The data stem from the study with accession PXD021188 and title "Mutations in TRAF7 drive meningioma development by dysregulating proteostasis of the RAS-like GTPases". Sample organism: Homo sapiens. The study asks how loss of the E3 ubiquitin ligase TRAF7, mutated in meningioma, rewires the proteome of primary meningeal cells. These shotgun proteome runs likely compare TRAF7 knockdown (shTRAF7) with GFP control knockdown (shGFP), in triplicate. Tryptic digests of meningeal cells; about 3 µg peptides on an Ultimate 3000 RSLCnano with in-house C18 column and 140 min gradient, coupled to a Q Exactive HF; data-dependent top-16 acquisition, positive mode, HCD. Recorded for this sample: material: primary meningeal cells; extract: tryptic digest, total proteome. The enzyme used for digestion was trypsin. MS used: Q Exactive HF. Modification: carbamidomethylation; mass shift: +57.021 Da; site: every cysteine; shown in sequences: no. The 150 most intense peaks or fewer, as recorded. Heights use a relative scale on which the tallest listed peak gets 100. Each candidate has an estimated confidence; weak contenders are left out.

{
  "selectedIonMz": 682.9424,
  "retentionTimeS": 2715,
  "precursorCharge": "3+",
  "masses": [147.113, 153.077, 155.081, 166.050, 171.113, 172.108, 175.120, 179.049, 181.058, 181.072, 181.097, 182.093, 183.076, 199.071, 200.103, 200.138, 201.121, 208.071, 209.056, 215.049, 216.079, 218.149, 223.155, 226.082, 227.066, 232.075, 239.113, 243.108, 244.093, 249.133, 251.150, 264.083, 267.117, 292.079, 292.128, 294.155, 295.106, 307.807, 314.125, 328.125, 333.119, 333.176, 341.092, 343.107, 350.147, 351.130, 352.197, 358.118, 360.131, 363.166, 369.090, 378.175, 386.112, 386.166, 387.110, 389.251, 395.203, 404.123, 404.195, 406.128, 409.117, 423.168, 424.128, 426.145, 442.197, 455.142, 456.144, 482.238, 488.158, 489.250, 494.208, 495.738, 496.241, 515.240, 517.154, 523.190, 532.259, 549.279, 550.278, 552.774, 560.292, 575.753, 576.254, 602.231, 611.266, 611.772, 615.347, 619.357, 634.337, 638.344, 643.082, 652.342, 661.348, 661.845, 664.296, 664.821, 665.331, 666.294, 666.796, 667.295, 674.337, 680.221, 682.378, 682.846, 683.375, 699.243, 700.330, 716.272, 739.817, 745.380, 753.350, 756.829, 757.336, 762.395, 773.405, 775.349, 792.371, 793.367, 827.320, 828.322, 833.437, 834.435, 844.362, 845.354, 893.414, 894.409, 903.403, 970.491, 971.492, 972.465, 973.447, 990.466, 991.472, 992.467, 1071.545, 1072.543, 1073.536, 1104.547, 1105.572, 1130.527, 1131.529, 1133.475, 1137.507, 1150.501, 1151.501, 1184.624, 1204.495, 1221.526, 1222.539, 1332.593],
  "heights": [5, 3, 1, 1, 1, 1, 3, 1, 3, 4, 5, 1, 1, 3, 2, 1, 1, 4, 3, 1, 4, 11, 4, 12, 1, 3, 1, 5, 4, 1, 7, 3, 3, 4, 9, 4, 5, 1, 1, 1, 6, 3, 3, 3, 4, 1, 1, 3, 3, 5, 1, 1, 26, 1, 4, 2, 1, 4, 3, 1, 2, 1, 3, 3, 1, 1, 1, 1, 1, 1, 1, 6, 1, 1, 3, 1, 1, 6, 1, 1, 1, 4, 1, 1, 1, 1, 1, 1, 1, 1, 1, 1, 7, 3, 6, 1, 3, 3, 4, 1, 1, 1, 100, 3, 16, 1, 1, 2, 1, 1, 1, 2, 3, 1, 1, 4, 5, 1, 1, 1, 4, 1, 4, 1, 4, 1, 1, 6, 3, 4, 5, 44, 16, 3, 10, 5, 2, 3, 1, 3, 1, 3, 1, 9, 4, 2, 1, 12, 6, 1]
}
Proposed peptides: {"ENCMYQACPTQDCNKK": "very strong"}
PTMs: only the fixed ones
Mass error: -0.5 ppm
Matched intensity: 43%
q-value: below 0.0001
From protein: Replication protein A 70 kDa DNA-binding subunit (RPA1, P27694)
Position in protein: 474-489
Annotated peaks:
- 990.47: y8
- 386.11: b3-H2O
- 991.47: y8 13C
- 226.08: b2-H2O
- 1221.53: y10
- 1150.50: y9
- 292.13: int(YQ)
- 495.74: y8^2
- 1222.54: y10 13C
- 549.28: y4
- 664.30: y5
- 792.37: y6
- 147.11: y1
- 973.45: y8-NH3
- 363.17: int(YQA)
- 893.41: y7
- 404.12: b3
- 292.08: int(CM)
- 666.80: y11-NH3^2
- 244.09: b2
- 972.47: y8-H2O
- 575.75: y9^2
- 775.35: y6-NH3
- 1151.50: y9 13C
- 757.34: y12^2 13C
- 264.08: int(CM-CO)
- 360.13: int(QAC)
- 232.08: int(AC)
- 1133.48: y9-NH3
- 666.29: y11-H2O^2
- 517.15: b4-H2O
- 992.47: y8 13C2
- 200.10: int(QA)
- 756.83: y12^2
- 389.25: y3
- 894.41: y7 13C
- 455.14: int(CMY)
- 494.21: int(MYQA)
- 423.17: int(MYQ)
- 667.30: y11-NH3^2 13C
- 172.11: int(QA-CO)
- 611.27: y10^2
- 1204.50: y10-NH3
- 611.77: y10^2 13C
- 532.26: y4-NH3
- 550.28: y4 13C
- 680.22: b5-H2O
- 496.24: y8^2 13C
- 576.25: y9^2 13C
- 456.14: int(CMY) 13C
- 227.07: b2-NH3